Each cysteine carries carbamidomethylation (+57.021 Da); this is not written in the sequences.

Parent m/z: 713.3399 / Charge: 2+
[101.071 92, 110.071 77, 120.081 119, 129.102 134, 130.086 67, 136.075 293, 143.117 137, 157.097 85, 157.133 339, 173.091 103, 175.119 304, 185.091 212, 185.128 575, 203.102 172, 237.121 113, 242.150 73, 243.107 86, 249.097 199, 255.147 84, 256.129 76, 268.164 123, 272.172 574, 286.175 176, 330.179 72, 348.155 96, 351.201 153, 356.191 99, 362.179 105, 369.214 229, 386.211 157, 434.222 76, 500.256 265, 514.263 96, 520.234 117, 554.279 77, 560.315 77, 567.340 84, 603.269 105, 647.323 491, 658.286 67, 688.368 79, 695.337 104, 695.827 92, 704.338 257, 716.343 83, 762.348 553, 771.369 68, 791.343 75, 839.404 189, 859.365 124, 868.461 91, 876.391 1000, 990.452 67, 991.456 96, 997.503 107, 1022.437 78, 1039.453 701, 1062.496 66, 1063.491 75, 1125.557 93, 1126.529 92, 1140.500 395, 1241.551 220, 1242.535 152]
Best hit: LATTYNN[+0.9840]FNNPR (secure)
Elemental formula: C62H92N18O21
Backbone bonds with an ion: 10 of 11
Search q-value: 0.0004
Neutral mass: 1424.665 Da
Order taken from the database: L1-A2
Fragment ions:
y1: 175.119
y2: 272.172
y3: 386.211
y4: 500.256
y5: 647.323
y6: 762.348
y7: 876.391
y8: 1039.453
y8(2+): 520.234
y9: 1140.500
y10: 1241.551
b2: 185.128
b3: 286.175
y2-NH3: 255.147
y7-NH3: 859.365
y8-NH3: 1022.437
b3-H2O: 268.164
b4-H2O: 369.214
a2: 157.133
precursor-H2O(2+): 704.338
internal AT: 173.091
internal TT-H2O: 185.091
internal TT: 203.102
imm. F: 120.081
imm. Y: 136.075

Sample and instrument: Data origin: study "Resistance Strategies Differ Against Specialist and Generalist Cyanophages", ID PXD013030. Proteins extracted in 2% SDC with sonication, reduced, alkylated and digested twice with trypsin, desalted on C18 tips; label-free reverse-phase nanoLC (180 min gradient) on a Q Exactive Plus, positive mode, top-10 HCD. The sample: organism: Synechococcus; treatment: cyanophage infection. Peptides were generated by digestion with trypsin. Ion dissociation was performed by HCD.